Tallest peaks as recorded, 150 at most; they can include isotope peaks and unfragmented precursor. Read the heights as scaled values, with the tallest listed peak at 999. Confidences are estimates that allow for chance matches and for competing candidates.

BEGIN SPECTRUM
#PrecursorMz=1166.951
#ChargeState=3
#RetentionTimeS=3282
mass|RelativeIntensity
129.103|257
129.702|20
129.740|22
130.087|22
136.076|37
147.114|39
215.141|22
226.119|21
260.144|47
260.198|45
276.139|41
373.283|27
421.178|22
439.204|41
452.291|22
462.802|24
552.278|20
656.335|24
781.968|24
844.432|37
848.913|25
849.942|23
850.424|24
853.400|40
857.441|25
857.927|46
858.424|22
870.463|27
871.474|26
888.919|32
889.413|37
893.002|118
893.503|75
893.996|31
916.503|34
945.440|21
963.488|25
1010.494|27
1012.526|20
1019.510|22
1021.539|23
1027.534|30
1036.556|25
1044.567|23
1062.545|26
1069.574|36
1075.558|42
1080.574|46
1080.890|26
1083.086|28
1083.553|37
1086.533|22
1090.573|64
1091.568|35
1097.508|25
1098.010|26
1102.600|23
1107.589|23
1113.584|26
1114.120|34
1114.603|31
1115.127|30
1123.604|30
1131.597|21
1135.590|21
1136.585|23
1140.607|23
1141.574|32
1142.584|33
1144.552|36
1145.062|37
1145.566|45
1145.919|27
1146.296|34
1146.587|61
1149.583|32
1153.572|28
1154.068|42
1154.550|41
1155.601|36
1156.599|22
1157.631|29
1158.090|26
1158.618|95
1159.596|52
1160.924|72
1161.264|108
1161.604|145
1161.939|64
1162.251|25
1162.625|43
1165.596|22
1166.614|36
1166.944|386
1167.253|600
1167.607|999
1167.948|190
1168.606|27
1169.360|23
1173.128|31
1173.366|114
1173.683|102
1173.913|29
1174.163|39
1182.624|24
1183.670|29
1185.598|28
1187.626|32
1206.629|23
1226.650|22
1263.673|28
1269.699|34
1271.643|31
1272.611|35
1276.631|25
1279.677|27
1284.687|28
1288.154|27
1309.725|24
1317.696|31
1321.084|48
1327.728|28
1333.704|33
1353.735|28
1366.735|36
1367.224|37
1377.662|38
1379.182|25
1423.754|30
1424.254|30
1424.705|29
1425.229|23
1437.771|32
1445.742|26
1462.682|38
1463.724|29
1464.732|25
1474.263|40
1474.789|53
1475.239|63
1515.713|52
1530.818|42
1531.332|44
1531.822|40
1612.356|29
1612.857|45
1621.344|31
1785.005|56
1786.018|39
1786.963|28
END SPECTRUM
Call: M(ox)KYLTDDEFINTKVPEIINKMESELGALIK - 0.90
Modifications: oxidation on M1
Elemental formula: C156H256N36O50S2
Calculated monoisotopic mass: 3497.8037 Da
Intensity explained: 21%
Bonds covered: 9 of 29
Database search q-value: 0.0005
Species: Methanococcus maripaludis
Observed mass: 3497.831 Da
Fragment matches:
y1 147.114
y2 260.198
y3 373.283
y16 1785.005
y16++ 893.002
y20++ 1114.120
y25++ 1423.754
y26++ 1474.263
y27++ 1530.818
y28++ 1612.356
b2 276.139
b3 439.204
b14++ 857.927
y1-H2O 129.103
y1-NH3 130.087
b14-H2O++ 848.913
p+++ 1166.944
imm(Y) 136.076
b14++ isotope 858.424
y16++ isotope 893.503
y25++ isotope 1424.254
y27++ isotope 1531.332
y27++ 2nd isotope 1531.822
y28++ isotope 1612.857
y16 isotope 1786.018

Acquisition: Organisms in this study: Nitratidesulfovibrio vulgaris str. Hildenborough and Methanococcus maripaludis S2. Peptides were produced with trypsin as the protease. Precursors were fragmented using HCD; instrument: Orbitrap Exploris 480.